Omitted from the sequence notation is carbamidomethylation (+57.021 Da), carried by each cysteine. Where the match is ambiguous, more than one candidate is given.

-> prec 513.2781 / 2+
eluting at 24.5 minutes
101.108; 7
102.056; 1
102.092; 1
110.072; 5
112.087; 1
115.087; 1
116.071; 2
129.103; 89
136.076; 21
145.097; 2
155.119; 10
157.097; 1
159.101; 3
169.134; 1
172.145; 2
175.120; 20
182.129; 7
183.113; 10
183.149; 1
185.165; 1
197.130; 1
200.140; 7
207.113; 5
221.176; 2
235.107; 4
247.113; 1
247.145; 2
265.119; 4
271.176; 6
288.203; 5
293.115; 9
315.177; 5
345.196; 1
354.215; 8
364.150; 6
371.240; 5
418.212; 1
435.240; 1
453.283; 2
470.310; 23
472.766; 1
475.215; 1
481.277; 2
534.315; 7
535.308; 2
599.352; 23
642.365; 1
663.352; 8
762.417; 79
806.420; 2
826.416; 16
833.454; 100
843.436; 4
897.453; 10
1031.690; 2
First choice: KAYEVM[Oxidation]IR
Reliability: 99%
Chemical formula: C45H76N12O13S
Calculated monoisotopic mass: 1024.5376 Da
Bond coverage: 6 of 7
Precursor neutral mass: 1024.542 Da
Identified fragments: 175.120 y1, 288.203 y2, 435.240 y3, 663.352 y5, 826.416 y6, 897.453 y7, 200.140 b2, 271.176 y2-NH3, 371.240 y3-CH4SO, 418.212 y3-NH3, 470.310 y4-CH4SO, 599.352 y5-CH4SO, 762.417 y6-CH4SO, 833.454 y7-CH4SO, 182.129 b2-H2O, 183.113 b2-NH3, 345.196 b3-H2O, 475.215 b4-NH3, 101.108 a1, 172.145 a2, 481.277 parent-CH4SO^2, 364.150 int AYE, 102.056 immonium E, 112.087 immonium R-NH3, 136.076 immonium Y

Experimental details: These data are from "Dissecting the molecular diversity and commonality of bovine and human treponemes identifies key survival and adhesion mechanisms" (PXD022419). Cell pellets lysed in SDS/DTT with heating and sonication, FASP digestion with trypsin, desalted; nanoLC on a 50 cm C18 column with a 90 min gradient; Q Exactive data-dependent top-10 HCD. Recorded for this sample: material: cell pellet. Protein cleavage by trypsin. Spectrometer: Q Exactive.